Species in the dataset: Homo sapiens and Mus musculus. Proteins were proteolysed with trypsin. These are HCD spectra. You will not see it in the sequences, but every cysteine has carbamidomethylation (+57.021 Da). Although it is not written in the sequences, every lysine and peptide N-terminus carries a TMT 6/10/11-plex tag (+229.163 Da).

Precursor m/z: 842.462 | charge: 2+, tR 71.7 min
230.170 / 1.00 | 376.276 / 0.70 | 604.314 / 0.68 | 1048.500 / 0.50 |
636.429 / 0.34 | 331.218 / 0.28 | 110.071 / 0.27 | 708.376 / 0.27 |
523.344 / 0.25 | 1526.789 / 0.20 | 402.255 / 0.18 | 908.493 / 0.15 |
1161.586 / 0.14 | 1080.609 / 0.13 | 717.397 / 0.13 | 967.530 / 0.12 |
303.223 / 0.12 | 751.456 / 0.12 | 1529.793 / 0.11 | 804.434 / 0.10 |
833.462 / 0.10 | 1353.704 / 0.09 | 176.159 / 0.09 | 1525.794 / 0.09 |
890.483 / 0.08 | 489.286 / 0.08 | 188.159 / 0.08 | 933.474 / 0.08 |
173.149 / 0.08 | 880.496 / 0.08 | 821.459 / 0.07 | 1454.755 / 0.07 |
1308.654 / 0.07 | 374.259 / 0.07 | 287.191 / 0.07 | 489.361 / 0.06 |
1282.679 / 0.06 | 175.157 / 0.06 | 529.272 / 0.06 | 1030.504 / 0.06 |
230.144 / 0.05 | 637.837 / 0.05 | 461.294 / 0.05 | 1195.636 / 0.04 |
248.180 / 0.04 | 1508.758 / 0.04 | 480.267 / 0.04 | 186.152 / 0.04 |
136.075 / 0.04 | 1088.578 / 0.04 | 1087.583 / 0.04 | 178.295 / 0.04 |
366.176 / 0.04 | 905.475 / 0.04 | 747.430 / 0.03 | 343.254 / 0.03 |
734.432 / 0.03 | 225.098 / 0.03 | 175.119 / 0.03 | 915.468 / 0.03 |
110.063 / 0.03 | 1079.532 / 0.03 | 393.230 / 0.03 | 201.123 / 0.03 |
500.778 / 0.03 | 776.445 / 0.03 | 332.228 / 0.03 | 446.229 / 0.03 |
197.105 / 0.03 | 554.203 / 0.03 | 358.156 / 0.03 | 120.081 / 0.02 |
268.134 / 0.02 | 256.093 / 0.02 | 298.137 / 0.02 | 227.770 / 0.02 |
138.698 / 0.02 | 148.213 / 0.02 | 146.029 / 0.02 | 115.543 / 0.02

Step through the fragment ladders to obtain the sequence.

From precursor m/z 842.462 and charge 2+, the neutral mass comes to 1682.909 Da.

y fragments, read from the C-terminus, starting with one water and one proton (19.018):
y1 376.276: +357.258 = K(+229.16)
y2 523.344: +147.068 = F
y3 636.429: +113.085 = L/I
y4 751.456: +115.027 = D
y5 880.496: +129.040 = E
y6 967.530: +87.034 = S
y7 1080.609: +113.079 = L/I
y8 1195.636: +115.027 = D
y9 1282.679: +87.043 = S
y10 1353.704: +71.025 = A
MH+ minus the last y ion: 330.21 = T with the terminal +229.16

From the N-terminus, the b series, with one proton (1.007) as its origin:
b1 331.218: +330.211 = T with the terminal +229.16
b2 402.255: +71.037 = A
b3 489.286: +87.031 = S
b4 604.314: +115.028 = D
b5 717.397: +113.083 = L/I
b6 804.434: +87.037 = S
b7 933.474: +129.040 = E
b8 1048.500: +115.026 = D
b9 1161.586: +113.086 = L/I
b10 1308.654: +147.068 = F
Spacing between the final b ion and MH+ minus water: 357.25 = K(+229.16)

Peptide match TASDLSEDLFK; calc. mass 1682.913 Da. Telling L from I takes more than these masses.

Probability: 0.99
Matched peaks: 120.081 is immonium F, 201.123 is LS internal, 230.170 is intact tag, 303.223 is a1, 331.218 is b1, 374.259 is a2, 376.276 is y1, 402.255 is b2, 461.294 is a3, 489.286 is b3, 523.344 is y2, 604.314 is b4, 636.429 is y3, 717.397 is b5, 734.432 is y4-NH3, 751.456 is y4, 804.434 is b6, 833.462 is precursor-H2O 2+, 880.496 is y5, 905.475 is a7, 915.468 is b7-H2O, 933.474 is b7, 967.530 is y6, 1048.500 is b8, 1080.609 is y7, 1161.586 is b9, 1195.636 is y8, 1282.679 is y9, 1308.654 is b10, 1353.704 is y10